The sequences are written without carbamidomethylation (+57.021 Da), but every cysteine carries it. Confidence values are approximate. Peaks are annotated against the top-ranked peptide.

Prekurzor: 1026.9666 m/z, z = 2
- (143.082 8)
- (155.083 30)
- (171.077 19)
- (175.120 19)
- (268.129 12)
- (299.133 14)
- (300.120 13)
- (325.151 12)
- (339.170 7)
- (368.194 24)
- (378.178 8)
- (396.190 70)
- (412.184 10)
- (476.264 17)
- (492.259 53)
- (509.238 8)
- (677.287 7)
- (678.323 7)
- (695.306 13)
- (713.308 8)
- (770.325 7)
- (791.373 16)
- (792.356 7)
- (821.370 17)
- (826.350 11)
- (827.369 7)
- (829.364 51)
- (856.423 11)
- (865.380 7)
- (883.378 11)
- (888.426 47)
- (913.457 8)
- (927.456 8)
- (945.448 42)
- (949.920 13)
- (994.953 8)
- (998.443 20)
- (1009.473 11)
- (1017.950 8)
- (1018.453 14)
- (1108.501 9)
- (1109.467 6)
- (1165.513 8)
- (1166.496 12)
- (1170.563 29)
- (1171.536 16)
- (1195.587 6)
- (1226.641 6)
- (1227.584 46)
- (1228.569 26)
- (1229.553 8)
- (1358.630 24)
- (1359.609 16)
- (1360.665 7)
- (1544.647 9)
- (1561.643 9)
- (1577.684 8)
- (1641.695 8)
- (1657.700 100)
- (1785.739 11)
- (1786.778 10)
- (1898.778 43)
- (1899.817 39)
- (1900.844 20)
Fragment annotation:
175.120: y_1 +R
492.259: y_4 +P(+15.99)GF
678.323: y_6 +GE
791.373: y_7 +P(+15.99)
888.426: y_8 +P
945.448: y_9 +G
1170.563: y_11 +PQ
1227.584: y_12 +G
1358.630: y_13 +M
1657.700: y_16 +P(+15.99)GE
829.364: y_16++
949.920: y_19++ +P(+15.99)GA
998.443: y_20++ +P
155.083: b_2 +GP
268.129: b_3 +P(+15.99)
325.151: b_4 +G
396.190: b_5 +A
509.238: b_6 +P(+15.99)
695.306: b_8 +GE
826.350: b_9 +M
883.378: b_10 +G
1108.501: b_12 +PQ
1165.513: b_13 +G
1561.643: b_17
378.178: b_5-H2O
677.287: b_8-H2O
1544.647: b_17-NH3
368.194: a_5
1017.950: prec-H2O++
1018.453: prec-NH3++
143.082: internal-P(+15.99)G-CO
171.077: internal-P(+15.99)G
300.120: internal-P(+15.99)GE
339.170: internal-PP(+15.99)GA
412.184: internal-P(+15.99)GAP(+15.99)G
Interpretation: GPP(+15.99)GAP(+15.99)GEMGPQGPP(+15.99)GEP(+15.99)GFR (likely)

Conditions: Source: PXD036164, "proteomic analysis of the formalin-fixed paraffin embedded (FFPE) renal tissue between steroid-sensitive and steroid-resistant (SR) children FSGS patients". The biological source of the sample is Homo sapiens. Cleaved with trypsin. How were the spectra acquired? On Q Exactive HF, using HCD.